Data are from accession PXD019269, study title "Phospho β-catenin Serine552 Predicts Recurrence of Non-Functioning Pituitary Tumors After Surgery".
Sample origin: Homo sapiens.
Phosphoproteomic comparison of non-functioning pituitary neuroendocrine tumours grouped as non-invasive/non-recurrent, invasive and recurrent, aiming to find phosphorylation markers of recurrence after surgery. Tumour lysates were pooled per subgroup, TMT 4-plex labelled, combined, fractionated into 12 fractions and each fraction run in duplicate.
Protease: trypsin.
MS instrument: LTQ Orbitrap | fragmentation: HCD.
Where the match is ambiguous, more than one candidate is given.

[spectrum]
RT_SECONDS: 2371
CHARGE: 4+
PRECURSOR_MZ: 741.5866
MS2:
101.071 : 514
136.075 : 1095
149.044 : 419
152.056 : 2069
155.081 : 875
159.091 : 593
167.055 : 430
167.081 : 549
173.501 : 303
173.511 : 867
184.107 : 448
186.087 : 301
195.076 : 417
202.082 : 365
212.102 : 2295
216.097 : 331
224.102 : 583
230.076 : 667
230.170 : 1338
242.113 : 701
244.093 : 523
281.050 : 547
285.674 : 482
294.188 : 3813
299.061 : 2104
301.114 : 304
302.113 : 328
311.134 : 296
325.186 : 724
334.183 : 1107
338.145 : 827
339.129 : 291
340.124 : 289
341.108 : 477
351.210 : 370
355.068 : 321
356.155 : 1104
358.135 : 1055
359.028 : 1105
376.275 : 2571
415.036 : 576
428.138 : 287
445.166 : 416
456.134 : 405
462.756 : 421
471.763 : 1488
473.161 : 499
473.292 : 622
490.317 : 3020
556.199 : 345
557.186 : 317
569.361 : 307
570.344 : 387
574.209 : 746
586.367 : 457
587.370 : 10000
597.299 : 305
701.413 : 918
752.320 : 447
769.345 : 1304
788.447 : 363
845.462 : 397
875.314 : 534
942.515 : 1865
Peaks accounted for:
587.370,y3
294.188,y3^2
490.317,y2
376.275,y1
212.102,int. NP
942.515,y7
471.763,y7^2
230.170,intact tag
356.155,int. PGSN
136.075,imm. Y
358.135,b3
701.413,y4
155.081,int. PG
574.209,b5
325.186,int. PNL
242.113,int. PGS
230.076,b2
473.292,y2-NH3
159.091,imm. W
224.102,int. PGS-H2O
875.314,b7
244.093,int. DQ
101.071,imm. Q
473.161,b4
285.674,y3-NH3^2
341.108,b3-NH3
184.107,int. NP-CO
462.756,y7-H2O^2
445.166,a4
456.134,b4-NH3
845.462,y6
570.344,y3-NH3
351.210,y4^2
202.082,a2
788.447,y5
556.199,b5-H2O
216.097,int. TN
302.113,int. WD
557.186,b5-NH3
569.361,y3-H2O
597.299,int. PNLSGQ
301.114,int. QGD
186.087,int. GQ
340.124,b3-H2O
Peptide call: NDQDTWDYTNPNLSGQGDPGSNPNK[TMT6plex]
Assignment confidence: confident, 99%
Chemical formula: C121[13C]4H184N35[15N]O48 | Calculated monoisotopic mass: 2962.3168 Da | Cleavages seen: 12 of 24 | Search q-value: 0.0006 | Source protein: Heterogeneous nuclear ribonucleoprotein L (HNRNPL, P14866) | Position in protein: 278-302